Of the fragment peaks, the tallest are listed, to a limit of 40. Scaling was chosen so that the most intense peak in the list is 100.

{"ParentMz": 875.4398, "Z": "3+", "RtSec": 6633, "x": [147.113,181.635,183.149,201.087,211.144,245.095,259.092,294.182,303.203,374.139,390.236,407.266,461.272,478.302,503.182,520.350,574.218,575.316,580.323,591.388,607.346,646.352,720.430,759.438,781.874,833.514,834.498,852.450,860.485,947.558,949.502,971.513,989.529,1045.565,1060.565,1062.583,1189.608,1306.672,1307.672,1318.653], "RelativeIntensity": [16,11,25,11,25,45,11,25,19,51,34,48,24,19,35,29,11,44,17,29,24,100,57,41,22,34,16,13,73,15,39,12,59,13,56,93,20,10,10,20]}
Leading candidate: IPPVLAELNDPM[Oxidation]EEAETIANASGVK
Confidence: very high, 99%
PTMs: oxidation on M12
Explained intensity: 92%
Bonds covered: 20 of 24
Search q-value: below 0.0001
Order taken from the database: I1-P2, P3-V4, P11-M12, G23-V24
Marked peaks:
147.113 y1
183.149 a2
201.087 int AE
211.144 b2
245.095 int PM[Oxidation]
259.092 int EE
294.182 int PPV
303.203 y3
374.139 int PM[Oxidation]E
390.236 y4
407.266 b4
461.272 y5
478.302 int PPVLA
503.182 int PM[Oxidation]EE
520.350 b5
574.218 int PM[Oxidation]EEA
575.316 y6
591.388 b6
607.346 int PPVLAE
646.352 y7
720.430 b7
759.438 y8
781.874 y15++
833.514 b8
860.485 y9
947.558 b9
971.513 y10-H2O
989.529 y10
1045.565 b10-NH3
1060.565 y11
1062.583 b10
1189.608 y12
1306.672 b12
1307.672 b12 isotope
1318.653 y13

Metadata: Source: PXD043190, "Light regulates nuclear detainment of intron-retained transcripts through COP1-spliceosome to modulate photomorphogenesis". This sample is of Arabidopsis thaliana origin. Sample details: genotype: DCS2 overexpression (YFP tag); treatment: immunoprecipitation bait DCS2 (YFP tag). Proteins were digested with trypsin. Precursors were fragmented using HCD; instrument: Orbitrap Fusion.